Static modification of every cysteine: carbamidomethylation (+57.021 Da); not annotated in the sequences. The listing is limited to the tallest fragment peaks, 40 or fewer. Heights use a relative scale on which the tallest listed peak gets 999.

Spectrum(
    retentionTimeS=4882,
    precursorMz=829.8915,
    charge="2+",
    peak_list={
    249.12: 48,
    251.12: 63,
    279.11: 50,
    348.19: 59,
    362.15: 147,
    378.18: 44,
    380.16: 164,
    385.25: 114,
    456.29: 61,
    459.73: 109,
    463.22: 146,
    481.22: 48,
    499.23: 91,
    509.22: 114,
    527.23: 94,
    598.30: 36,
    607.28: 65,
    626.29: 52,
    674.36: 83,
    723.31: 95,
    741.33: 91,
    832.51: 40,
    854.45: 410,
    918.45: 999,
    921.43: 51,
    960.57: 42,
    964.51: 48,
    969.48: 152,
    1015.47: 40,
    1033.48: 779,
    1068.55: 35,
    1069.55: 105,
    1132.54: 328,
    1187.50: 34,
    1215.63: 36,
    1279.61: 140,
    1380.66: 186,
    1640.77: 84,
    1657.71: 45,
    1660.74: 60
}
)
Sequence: MFTFVDPM[+15.9949]SMAPLR (fairly high)
PTMs: oxidation on M8
Calculated monoisotopic mass: 1657.7666 Da
Mass error: +1.1 ppm
Intensity explained: 86%
Labelled peaks: y3 +PLR at 385.25 | y4 +A at 456.29 | y6 +SM at 674.36 | y8 +PM[+15.9949] at 918.45 | y8²⁺ at 459.73 | y9 +D at 1033.48 | y10 +V at 1132.54 | y11 +F at 1279.61 | y12 +T at 1380.66 | b2 +MF at 279.11 | b3 +T at 380.16 | b4 +F at 527.23 | b5 +V at 626.29 | b6 +D at 741.33 | y8-CH4SO at 854.45 | y9-CH4SO at 969.48 | y9-H2O at 1015.47 | y10-CH4SO at 1068.55 | b3-H2O at 362.15 | b4-H2O at 509.22 | b6-H2O at 723.31 | a2 at 251.12 | a4 at 499.23 | a5 at 598.30 | int(TFV) at 348.19 | int(TFVD) at 463.22

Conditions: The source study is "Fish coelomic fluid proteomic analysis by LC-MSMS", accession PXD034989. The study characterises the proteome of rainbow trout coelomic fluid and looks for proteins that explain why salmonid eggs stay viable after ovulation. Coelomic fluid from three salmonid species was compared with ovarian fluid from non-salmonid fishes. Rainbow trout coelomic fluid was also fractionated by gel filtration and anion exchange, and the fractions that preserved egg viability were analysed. Protease for the digest: trypsin. MS/MS acquired on timsTOF Pro.